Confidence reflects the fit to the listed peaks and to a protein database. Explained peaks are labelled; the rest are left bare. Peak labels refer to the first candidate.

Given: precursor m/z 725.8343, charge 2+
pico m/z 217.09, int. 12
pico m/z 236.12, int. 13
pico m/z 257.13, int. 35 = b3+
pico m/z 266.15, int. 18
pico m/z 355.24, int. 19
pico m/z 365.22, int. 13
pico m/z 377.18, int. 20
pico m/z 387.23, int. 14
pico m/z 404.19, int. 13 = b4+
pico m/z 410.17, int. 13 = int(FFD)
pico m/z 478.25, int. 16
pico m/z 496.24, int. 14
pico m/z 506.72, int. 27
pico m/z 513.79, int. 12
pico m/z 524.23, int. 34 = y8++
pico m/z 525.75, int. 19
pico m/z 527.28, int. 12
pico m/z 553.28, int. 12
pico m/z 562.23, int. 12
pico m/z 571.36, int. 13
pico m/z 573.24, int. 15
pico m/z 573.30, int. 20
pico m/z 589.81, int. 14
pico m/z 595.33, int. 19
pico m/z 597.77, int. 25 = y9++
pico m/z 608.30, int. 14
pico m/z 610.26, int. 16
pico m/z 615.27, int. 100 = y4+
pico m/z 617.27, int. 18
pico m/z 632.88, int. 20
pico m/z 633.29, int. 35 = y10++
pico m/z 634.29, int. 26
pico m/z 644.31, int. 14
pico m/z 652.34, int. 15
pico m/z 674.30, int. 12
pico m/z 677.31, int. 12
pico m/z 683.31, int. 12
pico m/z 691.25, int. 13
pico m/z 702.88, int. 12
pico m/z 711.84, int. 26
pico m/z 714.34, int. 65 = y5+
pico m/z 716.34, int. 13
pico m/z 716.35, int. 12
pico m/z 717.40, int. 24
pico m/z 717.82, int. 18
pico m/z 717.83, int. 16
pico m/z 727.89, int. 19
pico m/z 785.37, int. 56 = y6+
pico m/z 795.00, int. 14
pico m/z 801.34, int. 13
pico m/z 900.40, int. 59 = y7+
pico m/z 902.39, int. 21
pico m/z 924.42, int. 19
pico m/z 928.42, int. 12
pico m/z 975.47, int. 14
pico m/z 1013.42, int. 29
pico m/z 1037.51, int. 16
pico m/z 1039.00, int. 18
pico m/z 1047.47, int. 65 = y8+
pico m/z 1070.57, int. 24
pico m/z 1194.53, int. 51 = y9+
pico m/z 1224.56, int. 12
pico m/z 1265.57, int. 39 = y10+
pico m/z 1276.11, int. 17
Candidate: NAAFFDAVHC[+71.0371]ER (firm, 99%)
Theoretical neutral mass: 1449.6459 Da | Precursor error: +5.6 ppm | Intensity explained: 41% | Backbone bonds with an ion: 7 of 11 | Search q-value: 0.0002 | Protein match: Uncharacterized protein KIAA0513 (KIAA0513, O60268) | Protein positions: 308-319 | Species: Homo sapiens | Measured neutral mass: 1449.654 Da | Peptide ends: one end was not made by the enzyme | Residues the ladder does not order: N1-A2, H9-R12

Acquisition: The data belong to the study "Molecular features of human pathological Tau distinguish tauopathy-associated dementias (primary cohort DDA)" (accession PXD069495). Derived from Homo sapiens. Conditions of this sample: material: cerebral cortex; clinical group: Alzheimer disease; extract: sarkosyl-insoluble fraction. Enzyme: trypsin. The instrument was timsTOF Pro.